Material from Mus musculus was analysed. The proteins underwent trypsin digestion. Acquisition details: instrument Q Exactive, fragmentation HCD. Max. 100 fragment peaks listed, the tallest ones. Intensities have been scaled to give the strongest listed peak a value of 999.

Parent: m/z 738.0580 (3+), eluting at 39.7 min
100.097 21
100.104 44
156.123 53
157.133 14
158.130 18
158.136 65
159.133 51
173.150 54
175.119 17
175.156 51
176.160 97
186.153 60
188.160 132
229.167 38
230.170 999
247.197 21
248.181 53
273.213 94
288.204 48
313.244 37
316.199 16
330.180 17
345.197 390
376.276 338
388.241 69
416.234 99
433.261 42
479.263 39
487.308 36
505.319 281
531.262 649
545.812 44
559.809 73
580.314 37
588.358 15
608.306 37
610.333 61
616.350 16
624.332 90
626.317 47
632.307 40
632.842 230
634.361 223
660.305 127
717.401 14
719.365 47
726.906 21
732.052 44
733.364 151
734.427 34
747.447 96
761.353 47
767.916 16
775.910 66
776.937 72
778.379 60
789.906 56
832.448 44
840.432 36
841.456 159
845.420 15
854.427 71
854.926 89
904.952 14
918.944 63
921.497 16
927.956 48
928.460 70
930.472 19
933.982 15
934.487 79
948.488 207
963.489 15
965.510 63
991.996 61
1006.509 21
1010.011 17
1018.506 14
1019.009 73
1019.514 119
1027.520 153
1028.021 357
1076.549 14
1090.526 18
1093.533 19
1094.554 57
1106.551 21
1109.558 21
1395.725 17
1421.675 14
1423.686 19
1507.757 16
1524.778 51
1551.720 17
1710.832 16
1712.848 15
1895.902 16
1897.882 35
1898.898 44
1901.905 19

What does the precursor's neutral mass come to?
It is 2211.152 Da, since (m/z − 1.00728) × 3 gives that value.

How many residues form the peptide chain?
Length: 12 residues.

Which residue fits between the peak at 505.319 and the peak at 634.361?
Spacing 129.042 -> glutamate (E), residue mass 129.043.

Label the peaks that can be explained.
whole tag = 230.170, b1 = 345.197, y1 = 376.276, a2 = 388.241, b2 = 416.234, y2-H2O = 487.308, y2 = 505.319, b3 = 531.262, b6²⁺ = 559.809, int. ETK[+229.1629] = 588.358, y3-H2O = 616.350, b7²⁺ = 624.332, a4 = 632.307, y3 = 634.361, b4 = 660.305, y7-H2O²⁺ = 717.401, p-H2O³⁺ = 732.052, b8²⁺ = 733.364, y4 = 747.447, b5 = 761.353, y8²⁺ = 776.937, b9²⁺ = 789.906, y9-H2O²⁺ = 832.448, y9²⁺ = 841.456, b10-H2O²⁺ = 845.420, b10²⁺ = 854.427, b10²⁺ 13C = 854.926, b11²⁺ = 918.944, y11²⁺ = 934.487, y5-NH3 = 948.488, y5 = 965.510, y6-H2O = 1076.549, y6 = 1094.554

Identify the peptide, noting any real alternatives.
[+229.1629]-DADETK[+229.1629]EW[+31.9898]IEEK[+229.1629], 90%

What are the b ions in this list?
b1, b2, b3, b4, b5, b6, b7, b8, b9, b10 and b11.

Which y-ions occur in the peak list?
y1, y2, y3, y4, y5, y6, y8, y9 and y11.

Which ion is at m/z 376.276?
For m/z 376.276, the assignment is y1: the last residue (K), charge 1+.